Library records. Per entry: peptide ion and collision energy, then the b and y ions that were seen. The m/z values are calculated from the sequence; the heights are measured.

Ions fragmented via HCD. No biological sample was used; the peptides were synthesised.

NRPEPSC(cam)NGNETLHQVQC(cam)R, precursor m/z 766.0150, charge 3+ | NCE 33
  175.119 / 12% "y1"
  271.151 / 35% "b2"
  335.150 / 10% "y2"
  414.201 / 58% "y6 2+"
  463.208 / 28% "y3"
  470.743 / 9% "y7 2+"
  478.206 / 2% "b8 2+"
  497.247 / 40% "b4"
  506.717 / 8% "b9 2+"
  521.267 / 12% "y8 2+"
  562.277 / 43% "y4"
  563.738 / 7% "b10 2+"
  585.788 / 5% "y9 2+"
  628.260 / 19% "b11 2+"
  642.809 / 3% "y10 2+"
  671.320 / 7% "y11 2+"
  678.784 / 10% "b12 2+"
  681.331 / 13% "b6"
  690.335 / 87% "y5"
  728.341 / 6% "y12 2+"
  735.326 / 2% "b13 2+"
  803.855 / 20% "b14 2+"
  827.394 / 100% "y6"
  841.362 / 13% "b7"
  867.884 / 23% "b15 2+"
  900.399 / 26% "y15 2+"
  917.418 / 8% "b16 2+"
  940.478 / 28% "y7"
  955.405 / 10% "b8"
  981.448 / 6% "b17 2+"
  1012.427 / 10% "b9"
  1013.447 / 17% "y17 2+"
  1041.526 / 23% "y8"
  1126.469 / 8% "b10"
  1170.568 / 8% "y9"
  1255.512 / 10% "b11"
  1284.611 / 2% "y10"
  1341.633 / 1% "y11"
  1356.560 / 7% "b12"
  1469.644 / 14% "b13"

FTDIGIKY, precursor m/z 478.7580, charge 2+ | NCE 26
  182.081 / 15% "y1"
  249.123 / 41% "b2"
  310.176 / 33% "y2"
  364.150 / 26% "b3"
  405.224 / 3% "y7 2+"
  423.260 / 4% "y3"
  477.234 / 4% "b4"
  480.282 / 39% "y4"
  534.256 / 9% "b5"
  593.366 / 22% "y5"
  647.340 / 9% "b6"
  708.393 / 100% "y6"
  775.435 / 3% "b7"
  809.440 / 51% "y7"

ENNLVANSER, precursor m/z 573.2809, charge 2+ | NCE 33
  175.119 / 32% "y1"
  244.093 / 19% "b2"
  358.136 / 22% "b3"
  391.194 / 4% "y3"
  471.220 / 8% "b4"
  505.237 / 17% "y4"
  576.274 / 91% "y5"
  675.342 / 100% "y6"
  788.426 / 22% "y7"
  902.469 / 15% "y8"

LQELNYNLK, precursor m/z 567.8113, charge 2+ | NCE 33
  147.113 / 16% "y1"
  242.150 / 64% "b2"
  260.197 / 15% "y2"
  326.177 / 3% "y5 2+"
  371.193 / 23% "b3"
  374.240 / 33% "y3"
  382.719 / 2% "y6 2+"
  484.277 / 1% "b4"
  511.269 / 2% "y8 2+"
  537.303 / 33% "y4"
  651.346 / 44% "y5"
  764.430 / 44% "y6"
  893.473 / 100% "y7"
  988.510 / 1% "b8"
  1021.531 / 10% "y8"

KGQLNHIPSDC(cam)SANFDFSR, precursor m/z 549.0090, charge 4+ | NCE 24
  175.119 / 10% "y1"
  205.113 / 6% "y3 2+"
  262.151 / 21% "y2"
  336.161 / 14% "y5 2+"
  339.688 / 13% "b6 2+"
  393.182 / 8% "y6 2+"
  396.230 / 25% "b7 2+"
  409.219 / 79% "y3"
  417.536 / 5% "b11 3+"
  446.547 / 6% "b12 3+"
  488.272 / 8% "b9 2+"
  508.240 / 8% "b14 3+"
  524.246 / 100% "y4"
  545.786 / 48% "b10 2+"
  557.263 / 13% "b15 3+"
  625.801 / 48% "b11 2+"
  669.317 / 86% "b12 2+"
  671.315 / 73% "y5"
  678.368 / 22% "b6"
  701.788 / 21% "y12 2+"
  704.836 / 76% "b13 2+"
  761.857 / 81% "b14 2+"
  785.358 / 78% "y6"
  791.452 / 32% "b7"
  856.395 / 6% "y7"

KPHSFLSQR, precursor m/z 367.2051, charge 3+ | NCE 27
  175.119 / 28% "y1"
  226.155 / 9% "b2"
  303.178 / 11% "y2"
  325.685 / 3% "y5 2+"
  355.703 / 5% "b6 2+"
  363.214 / 6% "b3"
  390.210 / 100% "y3"
  437.730 / 18% "y7 2+"
  450.246 / 5% "b4"
  486.257 / 15% "y8 2+"
  503.294 / 52% "y4"
  597.314 / 10% "b5"
  650.362 / 11% "y5"
  737.394 / 27% "y6"
  874.453 / 3% "y7"

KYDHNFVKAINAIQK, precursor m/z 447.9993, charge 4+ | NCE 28
  147.113 / 34% "y1"
  230.150 / 9% "y4 2+"
  272.629 / 23% "b4 2+"
  275.171 / 36% "y2"
  329.651 / 23% "b5 2+"
  388.255 / 34% "y3"
  403.185 / 11% "b6 2+"
  406.221 / 7% "b10 3+"
  443.279 / 39% "y8 2+"
  452.719 / 7% "b7 2+"
  459.293 / 64% "y4"
  461.602 / 20% "y12 3+"
  492.814 / 27% "y9 2+"
  499.944 / 27% "y13 3+"
  544.251 / 32% "b4"
  552.285 / 20% "b9 2+"
  554.298 / 82% "y14 3+"
  566.348 / 36% "y10 2+"
  573.336 / 64% "y5"
  608.827 / 9% "b10 2+"
  623.369 / 100% "y11 2+"
  686.420 / 18% "y6"
  691.899 / 9% "y12 2+"
  701.367 / 27% "b12 2+"
  749.412 / 9% "y13 2+"
  757.457 / 32% "y7"
  757.909 / 9% "b13 2+"
  885.552 / 11% "y8"
  904.431 / 16% "b7"

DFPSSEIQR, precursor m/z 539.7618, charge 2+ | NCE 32
  175.119 / 10% "y1"
  263.103 / 6% "b2"
  303.178 / 4% "y2"
  408.714 / 100% "y7 2+"
  416.262 / 8% "y3"
  545.304 / 7% "y4"
  632.336 / 36% "y5"
  719.368 / 64% "y6"
  816.421 / 79% "y7"

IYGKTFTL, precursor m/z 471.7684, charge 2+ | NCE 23
  132.102 / 8% "y1"
  233.150 / 5% "y2"
  277.155 / 26% "b2"
  406.221 / 5% "b7 2+"
  415.226 / 4% "y7 2+"
  481.266 / 1% "y4"
  609.361 / 2% "y5"
  666.382 / 100% "y6"
  710.387 / 3% "b6"
  811.435 / 9% "b7"
  829.445 / 53% "y7"

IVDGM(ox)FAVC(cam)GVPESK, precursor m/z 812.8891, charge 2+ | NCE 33
  147.113 / 4% "y1"
  213.160 / 10% "b2"
  234.145 / 24% "y2"
  328.187 / 4% "b3"
  363.187 / 3% "y3"
  385.208 / 3% "b4"
  460.240 / 100% "y4"
  532.244 / 2% "b5"
  559.309 / 3% "y5"
  616.330 / 9% "y6"
  679.312 / 2% "b6"
  750.349 / 5% "b7"
  776.361 / 20% "y7"
  849.417 / 2% "b8"
  875.429 / 15% "y8"
  946.466 / 14% "y9"
  1066.470 / 2% "b10"
  1093.535 / 11% "y10"
  1165.538 / 2% "b11"
  1240.570 / 2% "y11"
  1297.592 / 3% "y12"
  1412.618 / 9% "y13"

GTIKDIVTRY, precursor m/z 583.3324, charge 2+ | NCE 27
  159.076 / 5% "b2"
  182.081 / 15% "y1"
  272.160 / 2% "b3"
  338.182 / 4% "y2"
  400.255 / 3% "b4"
  439.230 / 18% "y3"
  447.756 / 56% "y7 2+"
  492.795 / 29% "b9 2+"
  504.298 / 31% "y8 2+"
  515.282 / 17% "b5"
  538.298 / 29% "y4"
  554.822 / 8% "y9 2+"
  628.366 / 8% "b6"
  651.382 / 34% "y5"
  727.435 / 4% "b7"
  766.409 / 100% "y6"
  828.483 / 1% "b8"
  894.504 / 42% "y7"
  1007.588 / 6% "y8"